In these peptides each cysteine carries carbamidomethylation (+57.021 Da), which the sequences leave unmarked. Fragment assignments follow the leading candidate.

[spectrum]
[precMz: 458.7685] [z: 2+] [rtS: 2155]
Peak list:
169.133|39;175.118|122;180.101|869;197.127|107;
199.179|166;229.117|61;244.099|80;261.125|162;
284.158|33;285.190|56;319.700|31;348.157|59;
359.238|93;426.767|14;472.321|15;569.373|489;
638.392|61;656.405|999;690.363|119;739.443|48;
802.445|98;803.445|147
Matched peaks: 656.41: y6; 569.37: y5; 261.13: b2; 803.45: y7; 175.12: y1; 197.13: b2-CH4SO; 359.24: y3; 638.39: y6-H2O; 348.16: b3; 285.19: y5++; 739.44: y7-CH4SO; 284.16: b3-CH4SO; 319.70: y6-H2O++; 472.32: y4; 426.77: precursor-CH4SO++
Potential peptides:
#1 LM(ox)SPILAR	0.99
Mods: oxidation on M2
Elemental formula: C40H73N11O11S
Error: +1.4 ppm
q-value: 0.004

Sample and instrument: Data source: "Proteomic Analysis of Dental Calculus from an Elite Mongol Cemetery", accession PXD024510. Cleavage enzyme: trypsin. Instrument = Q Exactive.